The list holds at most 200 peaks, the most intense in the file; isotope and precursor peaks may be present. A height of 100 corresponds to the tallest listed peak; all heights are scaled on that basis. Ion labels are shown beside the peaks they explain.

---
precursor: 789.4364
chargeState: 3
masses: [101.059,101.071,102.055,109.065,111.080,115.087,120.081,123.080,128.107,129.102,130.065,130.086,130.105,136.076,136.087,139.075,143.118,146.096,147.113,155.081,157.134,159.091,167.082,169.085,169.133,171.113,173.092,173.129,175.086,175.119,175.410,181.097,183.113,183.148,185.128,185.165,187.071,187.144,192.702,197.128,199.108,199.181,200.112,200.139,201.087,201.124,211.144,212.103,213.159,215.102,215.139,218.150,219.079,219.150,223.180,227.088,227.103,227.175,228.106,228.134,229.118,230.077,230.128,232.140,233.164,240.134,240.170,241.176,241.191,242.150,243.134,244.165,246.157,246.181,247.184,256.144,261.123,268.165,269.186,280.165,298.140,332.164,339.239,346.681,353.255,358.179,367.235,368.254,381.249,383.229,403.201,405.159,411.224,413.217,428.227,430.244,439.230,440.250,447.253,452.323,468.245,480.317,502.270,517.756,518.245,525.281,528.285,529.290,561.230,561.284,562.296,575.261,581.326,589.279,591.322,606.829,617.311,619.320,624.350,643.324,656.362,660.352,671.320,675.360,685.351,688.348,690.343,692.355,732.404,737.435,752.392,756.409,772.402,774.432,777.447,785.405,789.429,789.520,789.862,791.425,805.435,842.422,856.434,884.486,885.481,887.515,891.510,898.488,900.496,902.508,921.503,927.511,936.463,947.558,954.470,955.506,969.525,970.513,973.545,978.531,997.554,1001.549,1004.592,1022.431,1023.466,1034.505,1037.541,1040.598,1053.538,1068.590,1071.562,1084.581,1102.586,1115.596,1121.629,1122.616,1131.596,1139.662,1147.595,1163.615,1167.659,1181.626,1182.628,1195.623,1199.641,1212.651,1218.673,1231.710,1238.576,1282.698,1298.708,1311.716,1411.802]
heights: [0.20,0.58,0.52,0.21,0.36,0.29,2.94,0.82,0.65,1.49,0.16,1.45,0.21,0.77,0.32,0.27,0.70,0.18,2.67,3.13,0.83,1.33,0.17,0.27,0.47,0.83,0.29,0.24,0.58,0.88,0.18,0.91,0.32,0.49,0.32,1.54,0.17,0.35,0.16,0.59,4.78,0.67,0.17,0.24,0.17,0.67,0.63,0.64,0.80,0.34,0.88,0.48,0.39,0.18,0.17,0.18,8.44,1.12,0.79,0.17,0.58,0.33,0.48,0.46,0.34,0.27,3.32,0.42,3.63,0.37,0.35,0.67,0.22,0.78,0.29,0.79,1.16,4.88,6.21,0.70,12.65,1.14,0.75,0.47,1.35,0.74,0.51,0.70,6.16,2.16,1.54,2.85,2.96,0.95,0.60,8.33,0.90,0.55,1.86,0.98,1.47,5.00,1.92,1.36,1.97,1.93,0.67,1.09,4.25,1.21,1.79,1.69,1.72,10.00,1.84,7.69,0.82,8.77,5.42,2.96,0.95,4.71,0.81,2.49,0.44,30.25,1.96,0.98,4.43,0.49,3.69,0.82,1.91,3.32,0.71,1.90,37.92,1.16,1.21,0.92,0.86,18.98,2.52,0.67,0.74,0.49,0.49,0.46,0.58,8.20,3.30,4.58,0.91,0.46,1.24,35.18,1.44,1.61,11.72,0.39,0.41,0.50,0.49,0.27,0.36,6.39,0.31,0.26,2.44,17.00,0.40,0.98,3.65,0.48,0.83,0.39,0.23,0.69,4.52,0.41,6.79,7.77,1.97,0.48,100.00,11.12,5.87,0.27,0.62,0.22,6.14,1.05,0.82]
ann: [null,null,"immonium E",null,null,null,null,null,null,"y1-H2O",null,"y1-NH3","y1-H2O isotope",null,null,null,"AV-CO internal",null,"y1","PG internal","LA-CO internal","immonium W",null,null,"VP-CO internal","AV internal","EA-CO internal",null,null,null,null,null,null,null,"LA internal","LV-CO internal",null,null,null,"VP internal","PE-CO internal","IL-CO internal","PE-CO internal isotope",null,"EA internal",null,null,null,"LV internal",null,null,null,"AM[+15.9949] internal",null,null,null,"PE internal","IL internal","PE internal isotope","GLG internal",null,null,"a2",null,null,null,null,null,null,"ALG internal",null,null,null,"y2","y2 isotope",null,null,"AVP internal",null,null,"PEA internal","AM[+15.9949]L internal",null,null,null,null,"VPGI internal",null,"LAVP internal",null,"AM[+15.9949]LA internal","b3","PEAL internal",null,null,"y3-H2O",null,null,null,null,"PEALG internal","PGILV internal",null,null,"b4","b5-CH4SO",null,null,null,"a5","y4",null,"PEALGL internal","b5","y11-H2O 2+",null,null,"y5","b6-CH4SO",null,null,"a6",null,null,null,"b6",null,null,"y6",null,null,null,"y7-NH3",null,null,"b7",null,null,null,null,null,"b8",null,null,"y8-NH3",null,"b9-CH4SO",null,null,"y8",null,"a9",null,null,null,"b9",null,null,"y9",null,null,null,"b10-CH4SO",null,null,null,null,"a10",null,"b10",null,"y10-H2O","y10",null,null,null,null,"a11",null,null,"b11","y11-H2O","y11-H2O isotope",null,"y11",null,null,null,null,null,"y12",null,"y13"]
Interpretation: WAM[+15.9949]LAVPGILVPEALGLGNW[+15.9949]VK (0.65) / W[+15.9949]AMLAVPGILVPEALGLGNW[+15.9949]VK (0.05) / other (0.30)
Too few site-determining ions to place the modification firmly.

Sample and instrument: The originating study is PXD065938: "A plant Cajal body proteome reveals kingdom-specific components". The material is from Nicotiana benthamiana. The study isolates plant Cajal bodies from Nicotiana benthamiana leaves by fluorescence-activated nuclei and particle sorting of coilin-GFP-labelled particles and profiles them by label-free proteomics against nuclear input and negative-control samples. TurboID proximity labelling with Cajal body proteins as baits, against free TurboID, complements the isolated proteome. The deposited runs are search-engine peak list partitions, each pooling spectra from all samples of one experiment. Sample details: material: leaf nuclear fractions and isolated Cajal bodies; extract: fluorescence-activated sorted nuclei and particles, crosslink reversed; method: label-free, Orbitrap Exploris 480, top20 HCD; pooled peak list. Proteins were digested with trypsin. Fragments with a clear isotope pattern were recalculated as singly charged ions.